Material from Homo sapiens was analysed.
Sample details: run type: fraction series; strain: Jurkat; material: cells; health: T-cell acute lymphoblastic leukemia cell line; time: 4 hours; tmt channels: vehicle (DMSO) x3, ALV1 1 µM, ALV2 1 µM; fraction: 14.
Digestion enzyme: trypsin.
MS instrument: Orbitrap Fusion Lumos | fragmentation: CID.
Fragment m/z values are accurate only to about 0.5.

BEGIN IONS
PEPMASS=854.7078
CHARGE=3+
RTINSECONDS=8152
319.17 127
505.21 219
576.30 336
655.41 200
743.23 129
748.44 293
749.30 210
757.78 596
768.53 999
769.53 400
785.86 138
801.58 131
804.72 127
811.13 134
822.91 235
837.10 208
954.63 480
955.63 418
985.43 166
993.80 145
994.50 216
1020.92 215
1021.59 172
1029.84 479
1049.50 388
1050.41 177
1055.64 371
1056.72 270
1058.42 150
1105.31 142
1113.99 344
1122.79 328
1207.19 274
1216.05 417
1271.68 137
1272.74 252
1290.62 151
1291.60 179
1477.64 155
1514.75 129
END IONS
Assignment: (tmt)-D(-h2o)NLTLWTSENQGDEGDAGEGEN
Confidence in the match: 20%
Also possible: (tmt)-DNLT(-h2o)LWTSENQGDEGDAGEGEN, 15%; anything else, 65%
The fragments leave the site open.
Labelled peaks, assuming the first: 319.17 [y3], 505.21 [y5], 576.30 [y6], 748.44 [y8], 1049.50 [y11], 1291.60 [y13], 655.41 [b4], 768.53 [b5], 954.63 [b6], 1055.64 [b7], 1271.68 [b9], 757.78 [b11(2+)], 785.86 [b12(2+)], 1029.84 [b17(2+)], 1058.42 [b18(2+)], 1122.79 [b19(2+)], 769.53 [b5 13C], 1050.41 [y11 13C], 1056.72 [b7 13C]